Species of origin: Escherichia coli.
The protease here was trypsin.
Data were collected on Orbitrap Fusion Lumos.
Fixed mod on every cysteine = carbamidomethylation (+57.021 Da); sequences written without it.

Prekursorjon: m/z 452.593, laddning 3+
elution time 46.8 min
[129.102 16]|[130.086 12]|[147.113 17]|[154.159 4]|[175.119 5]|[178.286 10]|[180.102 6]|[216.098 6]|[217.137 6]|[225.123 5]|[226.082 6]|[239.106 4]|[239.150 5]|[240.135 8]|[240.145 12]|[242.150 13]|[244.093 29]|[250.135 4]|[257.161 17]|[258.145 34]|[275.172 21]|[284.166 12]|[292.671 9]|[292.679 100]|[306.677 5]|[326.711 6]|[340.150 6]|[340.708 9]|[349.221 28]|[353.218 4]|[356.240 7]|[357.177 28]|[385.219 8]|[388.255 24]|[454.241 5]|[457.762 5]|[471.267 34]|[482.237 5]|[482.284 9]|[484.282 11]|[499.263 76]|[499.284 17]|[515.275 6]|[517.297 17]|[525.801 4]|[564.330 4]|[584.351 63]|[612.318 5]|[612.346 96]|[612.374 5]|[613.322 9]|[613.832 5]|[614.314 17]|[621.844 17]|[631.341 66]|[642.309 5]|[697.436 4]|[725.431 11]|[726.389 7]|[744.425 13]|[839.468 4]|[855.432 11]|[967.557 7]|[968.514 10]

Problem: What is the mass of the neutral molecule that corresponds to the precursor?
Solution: The neutral mass is 1354.757 Da, from (m/z − 1.00728) × 3.

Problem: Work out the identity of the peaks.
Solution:
129.102  y1-H2O
130.086  y1-NH3
147.113  y1
216.098  int(NE-CO)
226.082  int(NE-H2O)
242.150  int(LQ)
244.093  int(NE)
250.135  b4(2+)
257.161  y2-H2O
258.145  y2-NH3
275.172  y2
306.677  b5(2+)
357.177  int(LNE)
385.219  b3
388.255  y3
471.267  a4
482.237  b4-NH3
499.263  b4
499.284  y4-H2O
517.297  y4
564.330  y9(2+)
584.351  a5
612.346  b5
614.314  y5-NH3
621.844  y10(2+)
631.341  y5
697.436  a6
725.431  b6
744.425  y6
839.468  b7
968.514  b8

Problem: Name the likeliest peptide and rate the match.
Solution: IDRNILNELQK [confident]

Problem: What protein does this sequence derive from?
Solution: Leucine-responsive regulatory protein (lrp, P0ACJ2), residues 15 to 25.

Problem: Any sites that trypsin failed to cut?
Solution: Yes, 1; the enzyme did not cut after R3.

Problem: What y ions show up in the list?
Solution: y1, y2, y3, y4, y5, y6, y9 and y10.